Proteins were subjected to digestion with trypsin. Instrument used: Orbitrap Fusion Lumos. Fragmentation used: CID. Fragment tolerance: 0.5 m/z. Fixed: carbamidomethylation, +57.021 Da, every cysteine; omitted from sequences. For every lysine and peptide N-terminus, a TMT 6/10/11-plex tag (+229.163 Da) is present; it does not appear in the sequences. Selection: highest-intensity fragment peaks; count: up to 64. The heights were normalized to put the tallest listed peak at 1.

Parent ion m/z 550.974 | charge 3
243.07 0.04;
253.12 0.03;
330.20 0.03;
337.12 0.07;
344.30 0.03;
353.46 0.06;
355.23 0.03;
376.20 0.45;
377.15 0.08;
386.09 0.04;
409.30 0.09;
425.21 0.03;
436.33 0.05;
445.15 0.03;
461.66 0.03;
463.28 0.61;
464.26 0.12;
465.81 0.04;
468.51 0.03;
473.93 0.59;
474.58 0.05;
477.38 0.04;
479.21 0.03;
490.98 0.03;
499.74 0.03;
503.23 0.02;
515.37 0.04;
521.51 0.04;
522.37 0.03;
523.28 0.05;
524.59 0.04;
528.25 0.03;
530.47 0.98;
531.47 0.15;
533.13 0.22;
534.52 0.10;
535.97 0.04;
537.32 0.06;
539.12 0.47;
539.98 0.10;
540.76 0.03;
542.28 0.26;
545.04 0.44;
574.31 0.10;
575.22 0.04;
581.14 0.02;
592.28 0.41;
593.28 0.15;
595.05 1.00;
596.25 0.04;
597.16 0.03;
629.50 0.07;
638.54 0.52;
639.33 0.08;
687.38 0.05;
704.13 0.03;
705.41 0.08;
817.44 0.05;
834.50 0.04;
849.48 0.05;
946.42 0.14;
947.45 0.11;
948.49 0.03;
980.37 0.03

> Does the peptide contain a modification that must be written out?
Nope.

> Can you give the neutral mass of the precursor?
It comes to 1649.900 Da, via (m/z − 1.00728) × 3.

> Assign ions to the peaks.
376.20 y1, 463.28 y2, 705.41 y4, 834.50 y5, 817.44 b5, 409.30 b5(2+), 946.42 b6, 473.93 b6(2+), 595.05 b8(2+), 638.54 b9(2+), 687.38 y4-H2O, 530.47 y7(2+) or b7(2+), 574.31 b3-H2O or y3-H2O, 592.28 y3 or b3, 545.04 precursor-H2O(3+), 377.15 y1 13C, 464.26 y2 13C

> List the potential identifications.
TFNPQELESK, probability 99%

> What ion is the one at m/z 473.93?
It is b6(2+) at m/z 473.93: the first 6 residues (TFNPQE), charge 2+.

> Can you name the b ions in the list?
b5, b6, b8 and b9.

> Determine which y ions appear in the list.
y1, y2, y4 and y5.

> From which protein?
Kynurenine--oxoglutarate transaminase 3 (Kyat3, Q58FK9), residues 194 to 203.